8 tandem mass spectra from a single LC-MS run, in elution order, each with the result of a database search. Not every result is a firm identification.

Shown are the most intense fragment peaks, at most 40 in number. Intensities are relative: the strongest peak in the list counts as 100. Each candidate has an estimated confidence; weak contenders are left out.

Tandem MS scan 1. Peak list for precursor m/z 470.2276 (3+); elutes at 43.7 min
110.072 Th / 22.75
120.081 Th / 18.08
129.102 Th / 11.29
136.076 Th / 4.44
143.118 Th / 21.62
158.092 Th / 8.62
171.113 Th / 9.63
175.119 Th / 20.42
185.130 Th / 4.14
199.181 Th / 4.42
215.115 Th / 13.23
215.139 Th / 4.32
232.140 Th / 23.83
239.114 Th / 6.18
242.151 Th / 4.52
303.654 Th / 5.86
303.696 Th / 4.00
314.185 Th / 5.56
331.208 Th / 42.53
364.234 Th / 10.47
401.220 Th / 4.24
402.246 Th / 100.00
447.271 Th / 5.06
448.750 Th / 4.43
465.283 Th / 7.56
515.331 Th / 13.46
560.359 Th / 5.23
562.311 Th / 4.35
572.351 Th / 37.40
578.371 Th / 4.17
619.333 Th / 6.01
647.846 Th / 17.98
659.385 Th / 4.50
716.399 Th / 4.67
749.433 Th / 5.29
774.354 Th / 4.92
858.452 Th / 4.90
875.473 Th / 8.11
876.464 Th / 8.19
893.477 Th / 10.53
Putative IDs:
#1 FPFDKFEHGER (prob. 60%)
Peak annotations:
y1: 175.119
y6: 774.354
y1-NH3: 158.092
H immonium: 110.072
F immonium: 120.081
Further peaks fit a co-eluting peptide: LLHTLNGSGLAVGR, charge 3, m/z 469.94; its peaks: y2 232.140, y3 331.208, b3 364.234, y4 402.246, b4 465.283, y5 515.331, y6 572.351, y7 659.385, b7 749.433

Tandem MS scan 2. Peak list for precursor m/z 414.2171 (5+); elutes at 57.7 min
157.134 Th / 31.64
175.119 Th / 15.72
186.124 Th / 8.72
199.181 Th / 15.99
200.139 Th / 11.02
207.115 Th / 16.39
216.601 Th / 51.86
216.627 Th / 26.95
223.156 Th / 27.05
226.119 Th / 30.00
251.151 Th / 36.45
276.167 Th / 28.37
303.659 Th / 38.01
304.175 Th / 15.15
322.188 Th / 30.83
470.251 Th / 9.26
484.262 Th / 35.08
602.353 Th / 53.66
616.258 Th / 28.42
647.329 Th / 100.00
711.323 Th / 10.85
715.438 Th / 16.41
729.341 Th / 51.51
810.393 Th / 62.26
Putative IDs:
#1 FAIHLAQSFNKYYAHTR (prob. 90%)
Elemental formula: C97H139N27O24; From protein: Arginine--tRNA ligase (argS, Q8DRW2); Location: 510-526
Peak annotations:
y1: 175.119
y2: 276.167
y3++: 207.115
y4: 484.262
y5: 647.329
y6: 810.393
int AIH: 322.188

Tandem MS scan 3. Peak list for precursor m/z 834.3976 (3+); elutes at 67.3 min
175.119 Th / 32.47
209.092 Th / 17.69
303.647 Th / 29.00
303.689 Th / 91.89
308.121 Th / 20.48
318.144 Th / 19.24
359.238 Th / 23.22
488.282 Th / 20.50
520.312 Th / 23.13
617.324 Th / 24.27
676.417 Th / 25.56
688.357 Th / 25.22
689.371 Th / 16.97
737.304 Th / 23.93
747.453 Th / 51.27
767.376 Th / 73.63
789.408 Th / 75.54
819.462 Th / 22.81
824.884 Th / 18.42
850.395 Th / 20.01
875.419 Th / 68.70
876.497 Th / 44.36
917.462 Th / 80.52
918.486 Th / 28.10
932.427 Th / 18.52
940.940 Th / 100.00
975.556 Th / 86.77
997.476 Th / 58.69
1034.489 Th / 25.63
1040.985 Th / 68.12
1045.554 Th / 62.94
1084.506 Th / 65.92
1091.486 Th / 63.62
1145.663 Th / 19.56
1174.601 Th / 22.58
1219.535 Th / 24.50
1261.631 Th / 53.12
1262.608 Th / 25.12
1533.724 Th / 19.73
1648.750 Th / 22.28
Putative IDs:
#1 LGYSSLMTDGSQSEKQTAEEIAR (prob. 99%)
Elemental formula: C103H169N29O41S; From protein: Uncharacterized protein (SMU_1587c, Q8DT11); Location: 173-195
Peak annotations:
y1: 175.119
y3: 359.238
y4: 488.282
y5: 617.324
y6: 688.357
y7: 789.408
y8: 917.462
y9: 1045.554
y10: 1174.601
y11: 1261.631
y14: 1533.724
y14++: 767.376
y15: 1648.750
y15++: 824.884
y16++: 875.419
y17++: 940.940
y18++: 997.476
y19++: 1040.985
y20++: 1084.506
y17-NH3++: 932.427
int GYS: 308.121

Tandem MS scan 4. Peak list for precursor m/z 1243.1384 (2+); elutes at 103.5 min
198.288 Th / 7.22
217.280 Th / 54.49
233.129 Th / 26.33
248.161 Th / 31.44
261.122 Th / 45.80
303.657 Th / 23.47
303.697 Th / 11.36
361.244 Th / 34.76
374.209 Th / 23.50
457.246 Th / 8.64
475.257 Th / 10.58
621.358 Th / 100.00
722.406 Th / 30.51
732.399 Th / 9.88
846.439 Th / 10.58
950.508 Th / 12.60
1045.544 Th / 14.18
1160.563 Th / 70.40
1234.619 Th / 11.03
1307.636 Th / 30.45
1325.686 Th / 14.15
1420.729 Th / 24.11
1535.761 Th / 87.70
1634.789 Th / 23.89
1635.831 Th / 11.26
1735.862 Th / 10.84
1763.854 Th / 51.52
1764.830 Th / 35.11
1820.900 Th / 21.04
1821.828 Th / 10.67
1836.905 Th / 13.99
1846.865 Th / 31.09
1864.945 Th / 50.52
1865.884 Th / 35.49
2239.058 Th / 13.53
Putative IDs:
#1 AIRDYLNQADFIDVETPYLTK (prob. 99%)
Elemental formula: C113H173N27O36; From protein: Aspartate--tRNA(Asp/Asn) ligase (aspS1, Q8DSG3); Location: 148-168
Peak annotations:
y2: 248.161
y3: 361.244
y5: 621.358
y6: 722.406
y8: 950.508
y11: 1325.686
b6: 732.399
b7: 846.439
b9: 1045.544
b10: 1160.563
b11: 1307.636
b12: 1420.729
b13: 1535.761
b14: 1634.789
b15: 1763.854
y15-H2O: 1735.862
b16-H2O: 1846.865
p-NH3++: 1234.619
int PY-CO: 233.129
int PY: 261.122
int PYL: 374.209
int FIDV: 475.257

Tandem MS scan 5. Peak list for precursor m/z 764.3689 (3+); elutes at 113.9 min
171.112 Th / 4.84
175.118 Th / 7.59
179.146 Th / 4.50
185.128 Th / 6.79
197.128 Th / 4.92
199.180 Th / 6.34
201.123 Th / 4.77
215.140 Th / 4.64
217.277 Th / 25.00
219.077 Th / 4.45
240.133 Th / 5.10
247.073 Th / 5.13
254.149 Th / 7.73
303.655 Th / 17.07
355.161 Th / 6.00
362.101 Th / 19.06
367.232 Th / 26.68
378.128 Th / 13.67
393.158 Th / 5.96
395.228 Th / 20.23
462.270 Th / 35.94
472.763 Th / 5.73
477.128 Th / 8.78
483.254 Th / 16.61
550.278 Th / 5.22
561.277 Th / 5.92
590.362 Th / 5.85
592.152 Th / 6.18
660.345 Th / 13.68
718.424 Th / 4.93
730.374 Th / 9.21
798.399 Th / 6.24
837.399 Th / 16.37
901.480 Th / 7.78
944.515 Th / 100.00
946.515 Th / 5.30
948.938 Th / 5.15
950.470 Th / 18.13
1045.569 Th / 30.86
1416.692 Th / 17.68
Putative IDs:
#1 (pyro)-QGLLFDDMDDLTPEQKPFAK (prob. 90%)
Elemental formula: C103H155N23O34S; From protein: Malolactic enzyme (IGS65_008360, A0AAX1K1Q5); Location: 326-345
Peak annotations:
y4: 462.270
y5: 590.362
y6: 718.424
y8: 944.515
y8++: 472.763
y9: 1045.569
y16++: 948.938
b4: 395.228
y2-NH3: 201.123
a3: 254.149
a4: 367.232
int GL: 171.112
int LT-H2O: 197.128
int LT: 215.140
int DM: 247.073
int PEQ: 355.161
int DDM: 362.101
int FDD: 378.128
int DDMD: 477.128
int PEQK: 483.254

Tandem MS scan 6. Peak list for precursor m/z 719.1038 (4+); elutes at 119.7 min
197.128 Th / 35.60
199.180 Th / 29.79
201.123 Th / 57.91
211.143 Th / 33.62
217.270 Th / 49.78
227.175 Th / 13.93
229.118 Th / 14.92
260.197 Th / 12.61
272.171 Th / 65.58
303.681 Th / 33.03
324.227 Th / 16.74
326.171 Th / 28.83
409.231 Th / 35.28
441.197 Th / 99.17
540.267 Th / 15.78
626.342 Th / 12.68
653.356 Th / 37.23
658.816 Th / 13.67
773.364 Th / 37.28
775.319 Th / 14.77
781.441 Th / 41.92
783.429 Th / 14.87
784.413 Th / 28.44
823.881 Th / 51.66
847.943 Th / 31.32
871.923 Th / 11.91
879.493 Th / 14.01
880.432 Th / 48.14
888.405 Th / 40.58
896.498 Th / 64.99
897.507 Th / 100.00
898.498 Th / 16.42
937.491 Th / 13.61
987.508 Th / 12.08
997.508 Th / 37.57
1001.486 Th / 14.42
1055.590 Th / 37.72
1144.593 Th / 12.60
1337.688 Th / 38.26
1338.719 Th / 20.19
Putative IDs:
#1 LDWDTSGLLILTNDGDFTDKMLHPR (prob. 90%)
Elemental formula: C127H197N33O41S; From protein: Pseudouridine synthase (IGS65_000225, A0AAX1K3L8); Location: 100-124
Peak annotations:
y2: 272.171
y3: 409.231
y5: 653.356
y6: 781.441
y8: 997.508
y9: 1144.593
y11++: 658.816
y13++: 773.364
y14++: 823.881
y15++: 880.432
b2: 229.118
b7: 775.319
b8: 888.405
b9: 1001.486
y15-NH3++: 871.923
a2: 201.123
int LL-CO: 199.180
int LL: 227.175

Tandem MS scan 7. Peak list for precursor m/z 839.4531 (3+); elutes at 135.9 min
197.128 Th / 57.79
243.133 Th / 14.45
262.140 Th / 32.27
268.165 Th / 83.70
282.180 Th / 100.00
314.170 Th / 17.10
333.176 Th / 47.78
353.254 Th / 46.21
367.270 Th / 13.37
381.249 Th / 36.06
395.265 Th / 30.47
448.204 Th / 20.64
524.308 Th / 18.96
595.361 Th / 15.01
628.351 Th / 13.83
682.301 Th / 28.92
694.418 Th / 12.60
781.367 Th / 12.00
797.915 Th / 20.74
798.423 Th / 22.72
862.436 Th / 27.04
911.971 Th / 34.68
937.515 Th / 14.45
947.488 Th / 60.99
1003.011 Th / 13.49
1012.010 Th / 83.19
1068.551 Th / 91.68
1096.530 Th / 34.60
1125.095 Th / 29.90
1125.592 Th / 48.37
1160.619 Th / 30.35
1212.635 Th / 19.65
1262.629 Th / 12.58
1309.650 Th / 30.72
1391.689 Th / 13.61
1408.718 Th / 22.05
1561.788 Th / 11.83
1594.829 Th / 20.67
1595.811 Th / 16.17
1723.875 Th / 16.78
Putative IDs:
#1 VPAILEAVESVVGRPAFVSFDADK (prob. 99%)
Elemental formula: C115H182N28O35; From protein: Small ribosomal subunit protein uS4 (rpsD, P59133); Location: 149-172
Peak annotations:
y2: 262.140
y3: 333.176
y4: 448.204
y6: 682.301
y7: 781.367
y10: 1096.530
y12: 1309.650
y13: 1408.718
y15: 1594.829
y15++: 797.915
y16: 1723.875
y16++: 862.436
y17++: 911.971
y18++: 947.488
y19++: 1012.010
y20++: 1068.551
y21++: 1125.095
y22++: 1160.619
b2: 197.128
b3: 268.165
b4: 381.249
b7: 694.418
y13-NH3: 1391.689
y19-H2O++: 1003.011
a4: 353.254
int LE: 243.133
int PAI: 282.180
int LEA: 314.170
int PAIL: 395.265
int PAILE: 524.308
y15++ 13C: 798.423
y21++ 13C: 1125.592

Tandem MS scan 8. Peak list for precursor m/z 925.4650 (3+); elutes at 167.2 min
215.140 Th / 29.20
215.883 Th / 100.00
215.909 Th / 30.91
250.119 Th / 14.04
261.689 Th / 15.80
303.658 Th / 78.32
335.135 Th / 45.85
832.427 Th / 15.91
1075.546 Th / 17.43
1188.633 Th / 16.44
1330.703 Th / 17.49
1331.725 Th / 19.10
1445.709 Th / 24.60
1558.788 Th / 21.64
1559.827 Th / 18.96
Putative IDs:
#1 TINGYFATANYLDAAIKDFFDYLK (prob. 90%)
Elemental formula: C132H188N28O38; From protein: LTA synthase family protein (IGS65_004215, A0AAX1K4M8); Location: 450-473
Peak annotations:
y6: 832.427
y8: 1075.546
y9: 1188.633
y11: 1330.703
y12: 1445.709
b2: 215.140
int NGY: 335.135

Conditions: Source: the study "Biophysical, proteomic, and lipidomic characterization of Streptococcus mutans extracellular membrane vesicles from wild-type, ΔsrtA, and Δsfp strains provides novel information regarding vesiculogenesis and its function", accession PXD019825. Derived from Streptococcus mutans serotype C. Cleaved with trypsin. Mass spectrometer: Q Exactive HF.